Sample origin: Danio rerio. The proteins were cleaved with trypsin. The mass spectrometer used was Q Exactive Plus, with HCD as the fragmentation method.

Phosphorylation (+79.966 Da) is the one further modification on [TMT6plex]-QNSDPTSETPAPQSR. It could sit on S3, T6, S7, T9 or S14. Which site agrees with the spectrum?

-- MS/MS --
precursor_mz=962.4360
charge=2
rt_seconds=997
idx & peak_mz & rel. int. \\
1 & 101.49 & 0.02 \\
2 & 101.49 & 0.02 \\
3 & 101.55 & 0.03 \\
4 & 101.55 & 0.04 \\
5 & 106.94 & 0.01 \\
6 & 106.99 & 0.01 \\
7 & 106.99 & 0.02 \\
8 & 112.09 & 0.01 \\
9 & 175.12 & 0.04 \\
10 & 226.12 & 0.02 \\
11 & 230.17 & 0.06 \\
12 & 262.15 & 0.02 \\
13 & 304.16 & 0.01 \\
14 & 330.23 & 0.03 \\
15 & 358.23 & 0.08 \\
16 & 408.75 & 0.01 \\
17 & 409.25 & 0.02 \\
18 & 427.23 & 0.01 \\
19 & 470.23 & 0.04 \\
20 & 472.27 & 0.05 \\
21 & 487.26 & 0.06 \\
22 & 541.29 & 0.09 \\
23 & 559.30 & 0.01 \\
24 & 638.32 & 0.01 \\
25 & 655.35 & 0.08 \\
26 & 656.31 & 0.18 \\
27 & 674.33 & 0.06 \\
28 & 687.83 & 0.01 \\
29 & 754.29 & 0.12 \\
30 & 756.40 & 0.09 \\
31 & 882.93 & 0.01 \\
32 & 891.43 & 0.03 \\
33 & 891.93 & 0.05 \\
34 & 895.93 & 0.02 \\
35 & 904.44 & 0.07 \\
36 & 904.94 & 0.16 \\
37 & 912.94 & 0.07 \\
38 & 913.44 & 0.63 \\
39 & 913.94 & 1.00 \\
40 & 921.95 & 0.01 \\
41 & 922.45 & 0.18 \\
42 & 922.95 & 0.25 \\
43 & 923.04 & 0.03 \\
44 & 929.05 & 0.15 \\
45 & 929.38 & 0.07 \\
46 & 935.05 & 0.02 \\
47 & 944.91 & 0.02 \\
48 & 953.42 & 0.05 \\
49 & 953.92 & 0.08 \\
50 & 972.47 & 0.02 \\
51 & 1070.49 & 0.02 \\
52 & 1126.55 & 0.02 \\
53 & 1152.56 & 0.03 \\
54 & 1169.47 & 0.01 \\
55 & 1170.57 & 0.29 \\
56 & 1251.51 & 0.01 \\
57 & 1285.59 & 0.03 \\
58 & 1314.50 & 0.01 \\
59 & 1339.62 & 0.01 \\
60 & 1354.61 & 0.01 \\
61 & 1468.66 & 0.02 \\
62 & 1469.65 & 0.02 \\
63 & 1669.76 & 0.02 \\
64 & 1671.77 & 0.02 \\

S3 is the modified position, so the peptide reads [TMT6plex]-QNS[Phospho]DPTSETPAPQSR. A modification at S3 accounts for b4+ at 754.29, y11+ at 1170.57 and y12+ at 1285.59, whereas one at T6 does not. Ion evidence (b4+ at 754.29, y11+ at 1170.57 and y12+ at 1285.59) fits S3, not S7. b4+ at 754.29, y7+ at 756.40 and y11+ at 1170.57 can be matched with the modification on S3, but not with it on T9.

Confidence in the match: 0.99
Labelled peaks: [(112.09, "imm R-NH3"), (175.12, "y1+"), (226.12, "int PQ"), (230.17, "tag ion"), (262.15, "y2+"), (330.23, "a1+"), (358.23, "b1+"), (470.23, "y4-NH3+"), (472.27, "b2+"), (487.26, "y4+"), (541.29, "b3-H3PO4+"), (638.32, "y6-NH3+"), (655.35, "y6+"), (656.31, "b4-H3PO4+"), (754.29, "b4+"), (756.40, "y7+"), (913.44, "precursor-H3PO4++"), (913.94, "precursor-H3PO4++ 13C"), (953.42, "precursor-H2O++"), (953.92, "precursor-NH3++"), (972.47, "y9+"), (1070.49, "b8-H3PO4+"), (1152.56, "y11-H2O+"), (1170.57, "y11+"), (1251.51, "b9-H2O+"), (1285.59, "y12+"), (1339.62, "b11-H3PO4+"), (1354.61, "y13-H3PO4+"), (1468.66, "y14-H3PO4+"), (1469.65, "y14-H3PO4+ 13C")]